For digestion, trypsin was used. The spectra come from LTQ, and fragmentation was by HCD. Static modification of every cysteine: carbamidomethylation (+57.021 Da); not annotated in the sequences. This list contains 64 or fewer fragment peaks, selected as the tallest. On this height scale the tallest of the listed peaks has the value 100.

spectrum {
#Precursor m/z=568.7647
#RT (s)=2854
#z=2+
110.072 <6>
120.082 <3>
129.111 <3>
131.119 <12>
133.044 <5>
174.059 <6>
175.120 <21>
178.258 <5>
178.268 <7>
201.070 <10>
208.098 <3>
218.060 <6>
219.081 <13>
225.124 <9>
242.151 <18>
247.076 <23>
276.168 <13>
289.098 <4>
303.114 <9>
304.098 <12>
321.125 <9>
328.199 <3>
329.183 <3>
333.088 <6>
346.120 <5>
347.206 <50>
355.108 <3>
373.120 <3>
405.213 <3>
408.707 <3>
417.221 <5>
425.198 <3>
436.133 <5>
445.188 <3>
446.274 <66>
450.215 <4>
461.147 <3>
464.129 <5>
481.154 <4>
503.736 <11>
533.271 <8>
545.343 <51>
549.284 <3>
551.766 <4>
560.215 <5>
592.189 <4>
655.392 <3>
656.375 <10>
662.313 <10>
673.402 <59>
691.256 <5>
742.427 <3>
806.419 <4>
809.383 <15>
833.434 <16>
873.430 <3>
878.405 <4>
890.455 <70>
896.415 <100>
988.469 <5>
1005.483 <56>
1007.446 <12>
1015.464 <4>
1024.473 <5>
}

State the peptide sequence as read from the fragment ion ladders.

A neutral mass of 1135.515 Da follows from the precursor at m/z 568.7647 with charge 2+.

y series, read from the C-terminus, starting from water plus a proton (19.018):
y1 175.120: +156.102 = R
y2 276.168: +101.048 = T
y3 347.206: +71.038 = A
y4 446.274: +99.068 = V
y5 545.343: +99.069 = V
y6 673.402: +128.059 = Q
y7 833.434: +160.032 = C(+57.02)
y8 890.455: +57.021 = G
y9 1005.483: +115.028 = D
What is left from the last y ion to MH+: 131.04 = M

b series, N-terminal end first, starting from the mass of a proton (1.007):
b2 247.076: +246.069 = possibly D + M (order not shown)
b3 304.098: +57.022 = G
b4 464.129: +160.031 = C(+57.02)
b5 592.189: +128.060 = Q
b6 691.256: +99.067 = V

The assignment is MDGCQVVATR, and calculation gives its mass as 1135.511 Da.

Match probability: 99%
Interpreted peaks:
immonium C(cam)	133.044
y1	175.120
GC internal	218.060
a2	219.081
b2	247.076
y2	276.168
CQ internal	289.098
b3	304.098
y6-H2O++	328.199
DGC internal	333.088
GCQ internal	346.120
y3	347.206
y7-NH3++	408.707
y7++	417.221
a4	436.133
GCQV internal	445.188
y4	446.274
DGCQ internal	461.147
b4	464.129
y5	545.343
b5	592.189
y6-H2O	655.392
y6-NH3	656.375
y6	673.402
b6	691.256
y7	833.434
y8-NH3	873.430
y8	890.455
y9	1005.483
Likely co-fragmented peptide: LQSFEQTER, 2+, precursor 569.28. Ions: b2 242.151, b3 329.183, y3 405.213, y4 533.271, y5 662.313, y6 809.383, y7 896.415, y8 1024.473